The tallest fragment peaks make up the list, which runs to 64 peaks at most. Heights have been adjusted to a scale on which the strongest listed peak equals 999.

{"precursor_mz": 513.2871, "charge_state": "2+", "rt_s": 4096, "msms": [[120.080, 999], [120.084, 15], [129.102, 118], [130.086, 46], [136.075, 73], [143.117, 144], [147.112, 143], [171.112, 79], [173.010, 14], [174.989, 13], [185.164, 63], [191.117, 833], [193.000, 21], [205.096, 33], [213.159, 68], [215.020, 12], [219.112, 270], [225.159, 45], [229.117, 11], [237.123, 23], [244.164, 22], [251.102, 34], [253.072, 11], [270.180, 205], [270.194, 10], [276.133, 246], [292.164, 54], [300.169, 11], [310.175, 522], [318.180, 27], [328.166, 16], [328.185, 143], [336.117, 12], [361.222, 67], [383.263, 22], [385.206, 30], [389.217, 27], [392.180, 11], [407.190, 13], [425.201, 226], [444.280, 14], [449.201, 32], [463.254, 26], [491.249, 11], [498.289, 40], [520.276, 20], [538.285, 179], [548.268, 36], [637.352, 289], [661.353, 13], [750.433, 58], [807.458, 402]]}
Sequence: AFGIVIDYK
Match confidence: 0.99
Molecular formula: C50H76N10O13; Calculated monoisotopic mass: 1024.5593 Da; Matched intensity: 92%; Measured neutral mass: 1024.560 Da
Fragment ions:
y1 147.112
y2 310.175
y3 425.201
y4 538.285
y5 637.352
y6 750.433
y7 807.458
b2 219.112
b3 276.133
b4 389.217
y1-H2O 129.102
y1-NH3 130.086
y2-H2O 292.164
y3-H2O 407.190
y4-H2O 520.276
a2 191.117
a4 361.222
GI-CO internal 143.117
GI internal 171.112
IV-CO internal 185.164
FG internal 205.096
IV internal 213.159
ID internal 229.117
GIV internal 270.180
FGI internal 318.180
VID internal 328.185
GIVI internal 383.263
IDY internal 392.180
VIDY internal 491.249
imm. F 120.080
imm. Y 136.075

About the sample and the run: The material is from Saccharomyces cerevisiae. The sample: strain: BY4742 derivative; material: purified oligosaccharyltransferase complex; genotype: OST3 complex only (ost6 deletion, OST3 overexpression, OST4-1D4 tag); extract: tryptic peptides, EndoH deglycosylated. Enzymatic digestion was performed using trypsin. The measurements used Q Exactive as the mass spectrometer and HCD for fragmentation.